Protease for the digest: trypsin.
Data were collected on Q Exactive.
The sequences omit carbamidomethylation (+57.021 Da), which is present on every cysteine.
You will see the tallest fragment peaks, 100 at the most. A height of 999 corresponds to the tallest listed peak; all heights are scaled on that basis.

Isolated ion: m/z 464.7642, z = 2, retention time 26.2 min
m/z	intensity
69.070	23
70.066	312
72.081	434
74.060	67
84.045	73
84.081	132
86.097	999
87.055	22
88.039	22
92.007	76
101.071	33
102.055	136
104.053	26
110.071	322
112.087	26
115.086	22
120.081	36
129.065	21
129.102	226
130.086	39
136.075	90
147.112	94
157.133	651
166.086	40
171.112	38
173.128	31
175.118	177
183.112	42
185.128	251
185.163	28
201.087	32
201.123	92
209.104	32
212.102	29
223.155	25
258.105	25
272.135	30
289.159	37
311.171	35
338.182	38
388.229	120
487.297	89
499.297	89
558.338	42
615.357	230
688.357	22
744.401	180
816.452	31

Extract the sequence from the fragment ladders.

The precursor at m/z 464.7642, charge 2+, has a neutral mass of 927.514 Da.

Take water plus a proton (19.018) as the start and read the y series from the C-terminus:
y1 175.118: +156.100 = R
y2 289.159: +114.041 = N
y3 388.229: +99.070 = V
y4 487.297: +99.068 = V
y5 558.338: +71.041 = A
y6 615.357: +57.019 = G
y7 744.401: +129.044 = E
From the final y ion to the whole peptide (MH+): 184.12 = a gap that could be A + L/I

These singly charged ions give only part of the sequence: <184.12>EGAVVNR.

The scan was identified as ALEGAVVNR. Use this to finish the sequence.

184.12 = AL (calculated 184.121)
Calculated mass 927.514 Da; observed 927.514 Da.

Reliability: secure, 99%
Fragment assignments: imm. L/I 86.097, a2 157.133, imm. V 72.081, b2 185.128, y6 615.357, y7 744.401, y1 175.118, imm. E 102.055, y3 388.229, y4 487.297, imm. E-H2O 84.045, y5 558.338, int(AV) 171.112, y2 289.159, int(GA-CO) 101.071, y2-NH3 272.135, imm. R-NH3 112.087, int(EGA) 258.105, imm. N 87.055, int(GA) 129.065